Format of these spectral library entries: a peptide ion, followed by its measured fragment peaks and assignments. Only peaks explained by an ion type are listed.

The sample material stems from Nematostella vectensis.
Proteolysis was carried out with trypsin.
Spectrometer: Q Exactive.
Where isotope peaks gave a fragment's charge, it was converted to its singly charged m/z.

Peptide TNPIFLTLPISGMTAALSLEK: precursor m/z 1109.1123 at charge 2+
{"mz": 183.1494, "int": 8} (int PI-CO)|{"mz": 211.1439, "int": 7} (int PI)|{"mz": 216.0975, "int": 8} (b2+)|{"mz": 313.1505, "int": 6} (b3+)|{"mz": 325.1869, "int": 2} (int NPI)|{"mz": 358.2125, "int": 10} (int PIF)|
{"mz": 398.2405, "int": 6} (a4+)|{"mz": 408.2234, "int": 3} (b4-H2O+)|{"mz": 426.2336, "int": 8} (b4+)|{"mz": 471.2952, "int": 5} (int PIFL)|{"mz": 476.2685, "int": 3} (y4+)|{"mz": 556.2778, "int": 3} (b5-NH3+)|
{"mz": 572.3450, "int": 4} (int PIFLT)|{"mz": 589.3526, "int": 3} (y5+)|{"mz": 660.3911, "int": 3} (y6+)|{"mz": 668.3719, "int": 8} (b6-H2O+)|{"mz": 686.3869, "int": 3} (b6+)|{"mz": 769.4256, "int": 9} (b7-H2O+)|
{"mz": 787.4350, "int": 2} (b7+)|{"mz": 882.5085, "int": 6} (b8-H2O+)|{"mz": 883.5000, "int": 3} (b8-NH3+)|{"mz": 900.5176, "int": 2} (b8+)|{"mz": 1020.5344, "int": 4} (y10+)|{"mz": 1299.6919, "int": 3} (y13-H2O+)|
{"mz": 1317.7074, "int": 100} (y13+)|{"mz": 1430.7972, "int": 8} (y14+)|{"mz": 1531.8427, "int": 20} (y15+)|{"mz": 1644.9075, "int": 11} (y16+)|{"mz": 1791.9900, "int": 6} (y17+)
Confidence: 99%